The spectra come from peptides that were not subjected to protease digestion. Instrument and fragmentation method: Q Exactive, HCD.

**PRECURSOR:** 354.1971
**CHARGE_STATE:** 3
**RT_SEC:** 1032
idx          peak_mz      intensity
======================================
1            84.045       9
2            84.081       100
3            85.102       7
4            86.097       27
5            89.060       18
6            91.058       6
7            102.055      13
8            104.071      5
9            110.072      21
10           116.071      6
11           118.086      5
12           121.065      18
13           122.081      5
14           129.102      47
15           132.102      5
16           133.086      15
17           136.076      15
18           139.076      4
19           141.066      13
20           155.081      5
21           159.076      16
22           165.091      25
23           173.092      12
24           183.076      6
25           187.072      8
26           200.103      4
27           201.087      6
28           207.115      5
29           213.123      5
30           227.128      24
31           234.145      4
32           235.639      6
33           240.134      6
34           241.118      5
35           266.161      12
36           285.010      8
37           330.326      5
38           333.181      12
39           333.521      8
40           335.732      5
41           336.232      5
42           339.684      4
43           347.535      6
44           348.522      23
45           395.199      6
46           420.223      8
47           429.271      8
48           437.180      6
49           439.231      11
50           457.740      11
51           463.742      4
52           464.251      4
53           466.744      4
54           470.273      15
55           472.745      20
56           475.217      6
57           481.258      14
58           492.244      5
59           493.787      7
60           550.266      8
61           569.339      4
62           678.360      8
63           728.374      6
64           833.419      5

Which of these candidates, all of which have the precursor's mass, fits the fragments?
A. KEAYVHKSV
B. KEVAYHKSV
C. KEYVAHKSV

It is A, KEAYVHKSV. b and y ions matched: 7 for A, 5 for B and 5 for C.

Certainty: 0.99
Assigned peaks: [(118.086, "y1"), (470.273, "y4"), (235.639, "y4++"), (569.339, "y5"), (466.744, "y8++"), (492.244, "b4"), (728.374, "b6"), (227.128, "y4-NH3++"), (457.740, "y8-H2O++"), (240.134, "b2-H2O"), (241.118, "b2-NH3"), (121.065, "b2-NH3++"), (475.217, "b4-NH3"), (420.223, "b7-NH3++"), (463.742, "b8-NH3++"), (464.251, "a4"), (348.522, "parent-NH3+++"), (84.045, "immonium E-H2O"), (84.081, "immonium K-NH3"), (102.055, "immonium E"), (110.072, "immonium H"), (136.076, "immonium Y")]